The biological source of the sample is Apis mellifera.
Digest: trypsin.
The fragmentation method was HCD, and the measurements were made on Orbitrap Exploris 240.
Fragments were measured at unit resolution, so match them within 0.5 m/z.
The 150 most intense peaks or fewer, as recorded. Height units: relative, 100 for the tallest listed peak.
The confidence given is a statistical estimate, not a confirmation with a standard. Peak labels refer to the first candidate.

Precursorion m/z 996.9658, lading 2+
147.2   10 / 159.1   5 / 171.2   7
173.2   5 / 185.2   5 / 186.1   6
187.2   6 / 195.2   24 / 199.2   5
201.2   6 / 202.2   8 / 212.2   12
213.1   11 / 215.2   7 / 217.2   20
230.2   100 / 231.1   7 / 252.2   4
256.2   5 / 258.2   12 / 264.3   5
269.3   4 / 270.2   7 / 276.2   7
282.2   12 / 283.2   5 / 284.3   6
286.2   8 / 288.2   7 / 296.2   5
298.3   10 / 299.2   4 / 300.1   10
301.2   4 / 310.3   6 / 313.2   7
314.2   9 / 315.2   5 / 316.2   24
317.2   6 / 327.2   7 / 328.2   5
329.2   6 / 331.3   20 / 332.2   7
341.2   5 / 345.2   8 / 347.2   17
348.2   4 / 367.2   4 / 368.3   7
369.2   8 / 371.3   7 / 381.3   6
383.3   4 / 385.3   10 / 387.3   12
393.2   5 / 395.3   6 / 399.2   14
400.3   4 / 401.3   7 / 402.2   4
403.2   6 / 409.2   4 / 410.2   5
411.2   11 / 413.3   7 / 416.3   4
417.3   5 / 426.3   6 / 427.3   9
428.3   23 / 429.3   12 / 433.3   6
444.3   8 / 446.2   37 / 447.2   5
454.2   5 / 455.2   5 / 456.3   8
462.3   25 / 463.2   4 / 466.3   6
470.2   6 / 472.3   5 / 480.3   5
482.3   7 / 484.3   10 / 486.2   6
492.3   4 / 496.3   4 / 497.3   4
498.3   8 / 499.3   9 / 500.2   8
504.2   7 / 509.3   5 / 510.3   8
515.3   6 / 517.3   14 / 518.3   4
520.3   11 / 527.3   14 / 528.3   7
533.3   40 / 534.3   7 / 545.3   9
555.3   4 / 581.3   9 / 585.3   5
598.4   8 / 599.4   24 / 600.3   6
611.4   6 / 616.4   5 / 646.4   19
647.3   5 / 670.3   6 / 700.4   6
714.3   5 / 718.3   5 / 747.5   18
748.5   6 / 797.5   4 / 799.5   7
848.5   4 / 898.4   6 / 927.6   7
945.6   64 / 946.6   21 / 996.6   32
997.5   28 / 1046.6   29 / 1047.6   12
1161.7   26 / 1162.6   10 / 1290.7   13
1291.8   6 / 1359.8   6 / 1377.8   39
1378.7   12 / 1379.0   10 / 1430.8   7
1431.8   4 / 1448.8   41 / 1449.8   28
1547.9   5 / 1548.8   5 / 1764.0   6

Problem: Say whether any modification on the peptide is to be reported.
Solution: None.

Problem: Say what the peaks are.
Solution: 230.2 (b2) | 945.6 (y9) | 1448.8 (y14) | 533.3 (y5) | 1377.8 (y13) | 446.2 (b4) | 1046.6 (y10) | 1449.8 (y14 isotope) | 1161.7 (y11) | 462.3 (y4) | 599.4 (b6-NH3) | 428.3 (b4-H2O) | 946.6 (y9 isotope) | 331.3 (b3) | 646.4 (y6) | 747.5 (y7) | 347.2 (y3) | 527.3 (b5-H2O) | 517.3 (a5) | 1290.7 (y12) | 1378.7 (y13 isotope) | 1047.6 (y10 isotope) | 212.2 (b2-H2O) | 258.2 (y2-H2O) | 147.2 (y1) | 1162.6 (y11 isotope) | 581.3 (y11 2+) | 545.3 (b5) | 314.2 (b3-NH3) | 202.2 (a2) | 444.3 (y4-H2O) | 598.4 (b6-H2O) | 276.2 (y2) | 534.3 (y5 isotope) | 313.2 (b3-H2O) | 927.6 (y9-H2O) | 1430.8 (y14-H2O) | 1764.0 (y17) | 748.5 (y7 isotope) | 600.3 (b6-NH3 isotope) | 1359.8 (y13-H2O) | 1291.8 (y12 isotope) | 1547.9 (y15) | 647.3 (y6 isotope) | 616.4 (b6) | 1548.8 (y15 isotope) | 447.2 (b4 isotope) | 463.2 (y4 isotope) | 848.5 (y8)

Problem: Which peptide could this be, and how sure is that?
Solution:
* TQTDVASEDTPTTLADAEK (prob. 0.99)

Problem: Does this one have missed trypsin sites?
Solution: No site was missed.

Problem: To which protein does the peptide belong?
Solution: Spectrin beta chain (LOC411744, A0A7M7GUT9), residues 1077 to 1095; it is shared, with other genes numbering 1.

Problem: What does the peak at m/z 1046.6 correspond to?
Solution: The annotation at m/z 1046.6 is y10, which stands for the last 10 residues (TPTTLADAEK), charge 1+.

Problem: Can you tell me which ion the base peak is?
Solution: The peak at m/z 230.2 is assigned to b2, which represents the first 2 residues (TQ), charge 1+.